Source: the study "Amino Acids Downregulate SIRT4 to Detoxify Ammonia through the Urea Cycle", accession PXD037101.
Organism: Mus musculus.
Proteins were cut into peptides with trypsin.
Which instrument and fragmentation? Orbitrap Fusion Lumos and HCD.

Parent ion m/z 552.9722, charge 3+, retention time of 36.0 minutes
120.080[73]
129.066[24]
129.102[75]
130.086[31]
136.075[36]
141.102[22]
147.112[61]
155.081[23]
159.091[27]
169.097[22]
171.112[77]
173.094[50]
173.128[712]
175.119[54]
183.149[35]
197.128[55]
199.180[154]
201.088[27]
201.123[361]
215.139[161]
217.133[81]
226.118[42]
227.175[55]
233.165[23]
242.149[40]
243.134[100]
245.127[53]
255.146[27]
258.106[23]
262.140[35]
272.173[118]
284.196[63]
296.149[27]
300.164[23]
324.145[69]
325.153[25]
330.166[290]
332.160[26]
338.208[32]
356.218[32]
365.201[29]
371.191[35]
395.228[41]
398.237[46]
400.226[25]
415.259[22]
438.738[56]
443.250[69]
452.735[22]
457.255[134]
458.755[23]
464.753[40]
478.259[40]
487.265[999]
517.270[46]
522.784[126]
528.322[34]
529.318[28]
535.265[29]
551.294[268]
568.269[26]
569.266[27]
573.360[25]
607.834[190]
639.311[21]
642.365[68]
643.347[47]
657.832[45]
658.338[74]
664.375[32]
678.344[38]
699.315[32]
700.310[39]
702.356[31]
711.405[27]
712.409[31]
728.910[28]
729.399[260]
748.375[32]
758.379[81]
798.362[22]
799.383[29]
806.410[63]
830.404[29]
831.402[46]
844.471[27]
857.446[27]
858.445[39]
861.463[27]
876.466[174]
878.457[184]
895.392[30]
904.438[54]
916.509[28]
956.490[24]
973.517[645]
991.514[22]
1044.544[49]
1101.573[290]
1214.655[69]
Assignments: 175.119 y1 +R; 272.173 y2 +P; 400.226 y3 +Q; 457.255 y4 +G; 642.365 y5 +K(+57.02); 729.399 y6 +S; 365.201 y6++; 876.466 y7 +F; 438.738 y7++; 973.517 y8 +P; 487.265 y8++; 1044.544 y9 +A; 522.784 y9++; 1101.573 y10 +G; 551.294 y10++; 1214.655 y11 +I; 607.834 y11++; 664.375 y12++ +I; 728.910 y13++ +E; 201.123 b2 +SL; 330.166 b3 +E; 443.250 b4 +I; 255.146 y2-NH3; 858.445 y7-H2O; 956.490 y8-NH3; 478.259 y8-H2O++; 173.128 a2; 129.066 internal GA; 141.102 internal AP-CO; 169.097 internal AP; 171.112 internal IG; 199.180 internal II-CO; 215.139 internal LE-CO; 217.133 internal PF-CO; 226.118 internal QP; 227.175 internal II; 242.149 internal IGA; 243.134 internal LE; 245.127 internal PF; 284.196 internal IIG; 332.160 internal PFS; 338.208 internal LEI-H2O; 356.218 internal LEI; 702.356 internal PFSK(+57.02)GQ; 120.080 imm(F)
Candidate: SLEIIGAPFSK(+57.02)GQPR (confidence 90%)
PTMs: carbamidomethylation on K11
Monoisotopic mass: 1655.8995 Da
Precursor error: -2.9 ppm
Share of listed intensity explained: 75%
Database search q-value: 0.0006
Protein: Arginase-1 (Arg1, Q61176)
Position in protein: 7-21
Species: Mus musculus
Observed mass: 1655.895 Da
Order not shown by the fragments: S1-L2